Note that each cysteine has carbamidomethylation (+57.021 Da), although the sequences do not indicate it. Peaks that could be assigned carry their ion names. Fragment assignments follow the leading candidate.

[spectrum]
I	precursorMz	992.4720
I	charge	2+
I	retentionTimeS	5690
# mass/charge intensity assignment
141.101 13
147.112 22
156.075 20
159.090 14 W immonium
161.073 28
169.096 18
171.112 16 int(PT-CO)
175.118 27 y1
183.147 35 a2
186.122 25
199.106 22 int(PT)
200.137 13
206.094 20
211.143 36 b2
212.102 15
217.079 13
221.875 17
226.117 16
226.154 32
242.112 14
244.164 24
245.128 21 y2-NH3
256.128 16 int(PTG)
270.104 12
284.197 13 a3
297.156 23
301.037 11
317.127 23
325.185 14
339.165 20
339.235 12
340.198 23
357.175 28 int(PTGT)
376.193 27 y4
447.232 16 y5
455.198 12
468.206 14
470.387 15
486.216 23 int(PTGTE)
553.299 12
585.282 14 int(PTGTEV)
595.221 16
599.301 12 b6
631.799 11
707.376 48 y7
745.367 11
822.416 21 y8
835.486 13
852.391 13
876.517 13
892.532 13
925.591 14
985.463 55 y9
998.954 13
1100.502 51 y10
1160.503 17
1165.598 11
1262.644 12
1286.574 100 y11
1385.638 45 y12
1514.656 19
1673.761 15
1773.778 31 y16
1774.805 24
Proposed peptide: LPTGTEVWDYDFLAGGSR
Reliability: near certain
Modified residues: none
Formula: C90H130N22O29
Error: -4.0 ppm
Protein: Lipoprotein SmpA/OmlA domain-containing protein (NITMOv2_4715, A0A0K2GJQ8)
Location: 54-71
Taxon: Nitrospira moscoviensis

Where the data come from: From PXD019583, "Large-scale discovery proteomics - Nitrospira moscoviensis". Derived from Nitrospira moscoviensis. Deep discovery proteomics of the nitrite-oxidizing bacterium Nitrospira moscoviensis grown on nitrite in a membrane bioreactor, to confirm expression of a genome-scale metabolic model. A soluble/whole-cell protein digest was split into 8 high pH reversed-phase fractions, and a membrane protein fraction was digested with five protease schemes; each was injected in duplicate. Experimental condition: run type: fraction series; strain: M-1; genome: NZ_CP011801.1; material: cells; medium: NOB mineral salts medium with nitrite; setting: membrane bioreactor, steady state; extract: soluble protein fraction, high pH reversed-phase fractionated; fraction: high pH fraction 6. Protein cleavage by trypsin. The instrument was Q Exactive.